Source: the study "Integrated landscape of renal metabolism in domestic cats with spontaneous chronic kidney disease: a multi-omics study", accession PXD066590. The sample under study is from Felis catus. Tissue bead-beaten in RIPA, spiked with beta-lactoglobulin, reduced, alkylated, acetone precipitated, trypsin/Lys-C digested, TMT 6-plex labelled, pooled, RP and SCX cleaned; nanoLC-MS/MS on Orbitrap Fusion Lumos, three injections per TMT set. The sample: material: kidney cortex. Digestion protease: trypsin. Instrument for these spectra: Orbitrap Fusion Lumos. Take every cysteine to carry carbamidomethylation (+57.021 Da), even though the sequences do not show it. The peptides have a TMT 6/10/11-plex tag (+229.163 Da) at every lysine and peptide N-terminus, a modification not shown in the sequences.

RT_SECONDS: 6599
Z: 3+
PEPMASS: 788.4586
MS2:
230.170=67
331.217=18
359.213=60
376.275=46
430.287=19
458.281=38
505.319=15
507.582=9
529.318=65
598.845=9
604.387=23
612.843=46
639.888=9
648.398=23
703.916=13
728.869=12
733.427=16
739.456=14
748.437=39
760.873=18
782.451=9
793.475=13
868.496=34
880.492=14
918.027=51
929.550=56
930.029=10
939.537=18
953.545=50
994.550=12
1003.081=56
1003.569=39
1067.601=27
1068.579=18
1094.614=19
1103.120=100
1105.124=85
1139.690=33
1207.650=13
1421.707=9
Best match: EVAPLEAERPLPVEVEK (very strong, 99%)
PTMs: only the fixed ones
Calculated monoisotopic mass: 2362.3514 Da
Precursor mass error: +1.1 ppm
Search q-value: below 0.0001
From protein: PWWP domain-containing protein (HDGF, A0ABI7X5Q9)
Organism: Felis catus
Observed mass: 2362.354 Da
Order not shown by the fragments: P4-L5, P10-L11, P12-V13
Peak annotations: 230.170 intact tag, 331.217 a1, 359.213 b1, 376.275 y1, 430.287 a2, 458.281 b2, 505.319 y2, 529.318 b3, 604.387 y3, 612.843 b9^2+, 639.888 y9-NH3^2+, 648.398 y9^2+, 703.916 y10-H2O^2+, 733.427 y4, 739.456 b5, 748.437 y11^2+, 782.451 p-H2O^3+, 868.496 b6, 880.492 b14^2+, 918.027 y14^2+, 929.550 y6, 930.029 b15^2+, 939.537 b7, 953.545 y15^2+, 994.550 b16^2+, 1003.081 y16^2+, 1068.579 b8, 1139.690 y8, 1207.650 b9-NH3